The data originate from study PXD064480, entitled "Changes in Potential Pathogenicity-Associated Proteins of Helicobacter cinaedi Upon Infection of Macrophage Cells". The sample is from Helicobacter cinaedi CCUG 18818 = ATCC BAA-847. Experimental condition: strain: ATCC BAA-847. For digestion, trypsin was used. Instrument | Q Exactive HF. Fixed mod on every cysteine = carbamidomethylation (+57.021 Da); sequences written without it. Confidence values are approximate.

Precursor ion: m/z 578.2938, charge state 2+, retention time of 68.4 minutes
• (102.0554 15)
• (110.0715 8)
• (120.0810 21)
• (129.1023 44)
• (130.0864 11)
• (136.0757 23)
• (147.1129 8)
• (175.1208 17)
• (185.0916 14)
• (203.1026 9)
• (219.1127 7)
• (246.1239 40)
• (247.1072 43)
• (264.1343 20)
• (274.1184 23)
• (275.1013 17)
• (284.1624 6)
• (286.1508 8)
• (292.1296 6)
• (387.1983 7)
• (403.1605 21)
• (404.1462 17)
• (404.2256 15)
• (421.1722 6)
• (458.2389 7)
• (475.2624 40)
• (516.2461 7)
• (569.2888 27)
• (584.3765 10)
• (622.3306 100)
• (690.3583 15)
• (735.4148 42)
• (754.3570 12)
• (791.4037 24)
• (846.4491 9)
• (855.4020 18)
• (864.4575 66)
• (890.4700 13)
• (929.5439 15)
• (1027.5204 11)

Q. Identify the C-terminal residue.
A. Arginine, written R.

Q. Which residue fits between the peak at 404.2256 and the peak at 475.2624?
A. Difference 71.0368, in line with alanine (A) (residue mass 71.0371).

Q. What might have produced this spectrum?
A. QYEIFATQR, 99%

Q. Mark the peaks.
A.
| m/z | ion |
|---|---|
| 175.12 | y1 |
| 404.23 | y3 |
| 475.26 | y4 |
| 622.33 | y5 |
| 735.41 | y6 |
| 864.46 | y7 |
| 1027.52 | y8 |
| 292.13 | b2 |
| 421.17 | b3 |
| 286.15 | y2-17 |
| 387.20 | y3-17 |
| 458.24 | y4-17 |
| 846.45 | y7-18 |
| 274.12 | b2-18 |
| 275.10 | b2-17 |
| 403.16 | b3-18 |
| 404.15 | b3-17 |
| 516.25 | b4-18 |
| 264.13 | a2 |
| 569.29 | precursor-18^2+ |
| 219.11 | internal-FA |
| 102.06 | immonium E |
| 120.08 | immonium F |
| 136.08 | immonium Y |

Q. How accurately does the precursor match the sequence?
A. Against the calculated m/z of 578.2933, the error is +0.9 ppm.

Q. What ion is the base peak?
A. The peak at m/z 622.3306 is the ion y5, which here means the last 5 residues (FATQR), charge 1+.

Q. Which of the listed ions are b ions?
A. b2 and b3.